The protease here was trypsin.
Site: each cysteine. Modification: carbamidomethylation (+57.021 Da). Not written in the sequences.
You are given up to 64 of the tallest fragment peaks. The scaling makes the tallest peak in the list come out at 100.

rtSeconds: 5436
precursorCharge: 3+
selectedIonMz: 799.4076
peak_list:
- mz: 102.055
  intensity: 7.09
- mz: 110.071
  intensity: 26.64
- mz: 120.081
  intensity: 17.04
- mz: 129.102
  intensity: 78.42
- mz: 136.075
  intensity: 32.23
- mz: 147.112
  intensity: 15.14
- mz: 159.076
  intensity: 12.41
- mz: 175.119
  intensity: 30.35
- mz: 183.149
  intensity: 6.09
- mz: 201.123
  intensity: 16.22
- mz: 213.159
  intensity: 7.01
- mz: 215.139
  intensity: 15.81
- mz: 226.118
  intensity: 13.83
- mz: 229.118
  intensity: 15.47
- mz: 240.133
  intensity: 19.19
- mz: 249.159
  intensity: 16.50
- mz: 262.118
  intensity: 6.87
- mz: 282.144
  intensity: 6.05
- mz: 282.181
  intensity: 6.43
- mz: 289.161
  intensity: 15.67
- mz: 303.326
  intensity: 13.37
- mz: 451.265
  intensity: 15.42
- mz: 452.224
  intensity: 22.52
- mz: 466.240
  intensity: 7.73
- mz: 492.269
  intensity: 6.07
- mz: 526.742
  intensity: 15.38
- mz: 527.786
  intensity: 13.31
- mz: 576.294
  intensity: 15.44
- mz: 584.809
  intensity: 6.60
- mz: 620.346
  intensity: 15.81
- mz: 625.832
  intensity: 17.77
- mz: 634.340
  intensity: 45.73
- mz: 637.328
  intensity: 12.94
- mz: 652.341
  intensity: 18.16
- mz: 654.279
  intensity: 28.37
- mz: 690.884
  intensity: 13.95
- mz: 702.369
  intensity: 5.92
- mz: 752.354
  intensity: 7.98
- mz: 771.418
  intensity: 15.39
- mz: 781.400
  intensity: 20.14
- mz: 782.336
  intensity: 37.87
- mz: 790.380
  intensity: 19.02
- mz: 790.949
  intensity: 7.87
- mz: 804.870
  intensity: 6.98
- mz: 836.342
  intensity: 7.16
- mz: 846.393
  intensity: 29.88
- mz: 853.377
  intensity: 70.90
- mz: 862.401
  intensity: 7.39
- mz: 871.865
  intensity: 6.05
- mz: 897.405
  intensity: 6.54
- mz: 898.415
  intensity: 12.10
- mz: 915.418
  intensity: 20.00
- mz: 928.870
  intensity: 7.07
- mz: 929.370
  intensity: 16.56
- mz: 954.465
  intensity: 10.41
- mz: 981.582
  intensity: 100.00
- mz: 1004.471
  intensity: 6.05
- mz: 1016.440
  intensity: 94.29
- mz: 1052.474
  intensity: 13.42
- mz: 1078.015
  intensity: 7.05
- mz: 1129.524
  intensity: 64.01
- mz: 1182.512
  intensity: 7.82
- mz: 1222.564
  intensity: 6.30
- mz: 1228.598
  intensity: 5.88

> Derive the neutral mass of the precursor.
2395.201 Da. Working: subtract the proton mass 1.00728 from the m/z, then multiply by 3.

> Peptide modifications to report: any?
None.

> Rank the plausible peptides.
KICGDKPLAANVLYAQSDYNR
How sure: secure, 99%
Not ruled out: none close

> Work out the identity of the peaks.
Imm-Y 136.08; y1 175.12; VL internal 213.16; PLA internal 282.18; y2 289.16; y3 452.22; b9²⁺ 492.27; b10²⁺ 527.79; b11-NH3²⁺ 576.29; b11²⁺ 584.81; b12-NH3²⁺ 625.83; b12²⁺ 634.34; y5 654.28; b13²⁺ 690.88; b7-H2O 781.40; y6 782.34; y7 853.38; y8 1016.44; y19²⁺ 1078.02; y9 1129.52; y10 1228.60

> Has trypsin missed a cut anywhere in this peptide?
Cleavage did not occur after K1; the total is 1.

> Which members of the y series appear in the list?
y1, y2, y3, y5, y6, y7, y8, y9, y10 and y19.

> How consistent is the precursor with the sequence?
Calc. m/z 799.4058, error +2.3 ppm.

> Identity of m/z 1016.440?
m/z: 1016.440 | Ion: y8 | Description: the last 8 residues (YAQSDYNR), charge 1+